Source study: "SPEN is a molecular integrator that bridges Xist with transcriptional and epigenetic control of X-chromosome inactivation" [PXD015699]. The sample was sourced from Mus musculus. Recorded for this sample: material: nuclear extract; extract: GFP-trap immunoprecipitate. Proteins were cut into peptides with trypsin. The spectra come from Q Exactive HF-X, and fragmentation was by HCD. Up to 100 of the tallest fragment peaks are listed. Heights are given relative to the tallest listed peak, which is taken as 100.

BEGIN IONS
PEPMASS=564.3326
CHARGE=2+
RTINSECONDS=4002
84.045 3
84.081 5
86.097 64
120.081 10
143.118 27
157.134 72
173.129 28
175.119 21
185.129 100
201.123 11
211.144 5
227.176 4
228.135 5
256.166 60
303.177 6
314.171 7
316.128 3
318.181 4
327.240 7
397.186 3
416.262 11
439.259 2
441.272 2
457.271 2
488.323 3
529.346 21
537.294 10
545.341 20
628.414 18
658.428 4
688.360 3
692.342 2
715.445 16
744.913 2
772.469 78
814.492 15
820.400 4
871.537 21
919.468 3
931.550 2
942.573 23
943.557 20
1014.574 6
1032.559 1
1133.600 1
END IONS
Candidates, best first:
1) LAEWVLIQR | confident, 99%
Elemental formula: C53H86N14O13
Theoretical neutral mass: 1126.6499 Da
Mass error: +0.7 ppm
Backbone bonds with an ion: 8 of 8
Taxon: Mus musculus
Identified fragments:
175.119	y1
303.177	y2
416.262	y3
529.346	y4
628.414	y5
814.492	y6
1014.574	y8
185.129	b2
314.171	b3
157.134	a2
227.176	internal-LI
316.128	internal-EW
84.045	imm(E-H2O)
86.097	imm(L/I)
Further peaks fit a co-eluting peptide: ALAVGGLGSIIR [z=2] - b3 256.166, y4 488.323, y5 545.341, y6 658.428, y7 715.445, y8 772.469, y9 871.537, y10 942.573